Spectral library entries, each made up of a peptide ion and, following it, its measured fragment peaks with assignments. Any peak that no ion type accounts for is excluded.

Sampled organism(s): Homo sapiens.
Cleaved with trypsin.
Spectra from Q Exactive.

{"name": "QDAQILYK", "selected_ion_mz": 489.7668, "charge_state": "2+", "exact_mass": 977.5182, "data": [[101.071,3276,"a1"],[129.102,5761,"y1-H2O"],[130.086,4545,"y1-NH3"],[136.076,8798,"imm Y"],[147.113,9149,"y1"],[200.103,2673,"int AQ"],[226.082,1153,"b2-H2O"],[227.066,1322,"b2-NH3"],[227.176,786,"int IL"],[244.093,989,"b2"],[292.166,1496,"y2-H2O"],[297.119,1885,"b3-H2O"],[298.103,2546,"b3-NH3"],[310.176,9999,"y2"],[313.186,1018,"int AQI"],[315.130,3254,"b3"],[423.260,4736,"y3"],[425.176,2968,"b4-H2O"],[426.161,4182,"b4-NH3"],[428.215,751,"int DAQI"],[480.761,7050,"prec-H2O(2+)"],[536.345,3278,"y4"],[538.260,4379,"b5-H2O"],[539.245,1913,"b5-NH3"],[647.379,2507,"y5-NH3"],[651.346,3017,"b6-H2O"],[664.399,892,"y5"],[735.443,2125,"y6"],[850.468,1232,"y7"]]}
Estimated confidence: high, 99%

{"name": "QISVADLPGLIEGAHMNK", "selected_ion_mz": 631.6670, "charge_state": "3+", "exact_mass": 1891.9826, "data": [[101.071,1048,"a1"],[110.072,5331,"imm H"],[129.066,1449,"int GA"],[129.102,3584,"y1-H2O"],[147.112,1708,"y1"],[155.082,3894,"int PG"],[159.113,4250,"int SV-CO"],[187.107,3652,"int SV"],[201.123,1520,"int IS"],[214.155,7118,"a2"],[242.150,3266,"b2"],[261.157,1118,"y2"],[268.165,3337,"int LPG"],[312.156,1511,"b3-NH3"],[373.171,3042,"int SVAD"],[529.256,1130,"y4"],[575.290,1418,"y11-NH3(2+)"],[583.802,9999,"y11(2+)"],[596.301,4045,"b6-H2O"],[657.311,3401,"y6"],[709.384,1721,"b7-H2O"],[768.349,1362,"y7-H2O"],[786.362,5766,"y7"],[863.458,1568,"b9-H2O"],[899.434,4123,"y8"],[1069.542,1310,"y10"],[1166.602,7348,"y11"]]}
Estimated confidence: high, 99%

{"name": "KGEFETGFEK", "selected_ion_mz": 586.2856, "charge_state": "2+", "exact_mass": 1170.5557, "data": [[101.108,918,"a1"],[102.055,1352,"imm E"],[120.081,6509,"imm F"],[129.102,9999,"y1-H2O"],[130.086,2708,"y1-NH3"],[147.113,4777,"y1"],[169.098,433,"b2-NH3"],[186.124,1007,"b2"],[258.144,1743,"y2-H2O"],[276.155,1044,"y2"],[297.154,475,"b3-H2O"],[435.187,478,"int FETG"],[480.245,1171,"y4"],[577.776,1280,"prec-NH3(2+)"],[581.293,1944,"y5"],[591.280,407,"b5"],[692.323,381,"b6"],[710.334,519,"y6"],[749.338,1883,"b7"],[857.396,1283,"y7"],[896.404,1011,"b8"],[986.435,944,"y8"],[1025.452,809,"b9"],[1026.454,969,"y9-NH3"],[1043.467,3919,"y9"]]}
Estimated confidence: high, 99%